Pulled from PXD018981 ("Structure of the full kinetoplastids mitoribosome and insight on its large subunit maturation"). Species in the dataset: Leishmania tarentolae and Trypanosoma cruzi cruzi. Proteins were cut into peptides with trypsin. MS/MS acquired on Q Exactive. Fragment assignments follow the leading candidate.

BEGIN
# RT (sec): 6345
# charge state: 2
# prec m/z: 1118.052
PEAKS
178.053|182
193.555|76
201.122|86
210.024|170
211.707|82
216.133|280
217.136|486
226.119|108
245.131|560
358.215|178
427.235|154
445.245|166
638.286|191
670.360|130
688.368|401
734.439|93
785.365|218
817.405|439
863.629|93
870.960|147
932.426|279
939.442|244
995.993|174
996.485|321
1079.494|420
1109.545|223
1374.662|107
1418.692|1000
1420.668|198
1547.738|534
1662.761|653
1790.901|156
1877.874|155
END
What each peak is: 201.122 (int(LS)), 216.133 (int(SK)), 217.136 (a2), 245.131 (b2), 358.215 (b3), 427.235 (b4-H2O), 445.245 (b4), 638.286 (y5), 670.360 (b6-H2O), 688.368 (b6), 785.365 (y6), 817.405 (b7), 932.426 (y7), 939.442 (y15++), 995.993 (y16++), 1079.494 (y8), 1109.545 (precursor-NH3++), 1418.692 (y11), 1547.738 (y12), 1662.761 (y13), 1877.874 (y15)
Leading candidate: MILSKDEPNKFFFTC[Carbamidomethyl]TTR (confidence 99%)
Mods: carbamidomethylation on C15 | Formula: C100H155N25O29S2 | Calculated mass: 2234.0864 Da | Explained intensity: 80%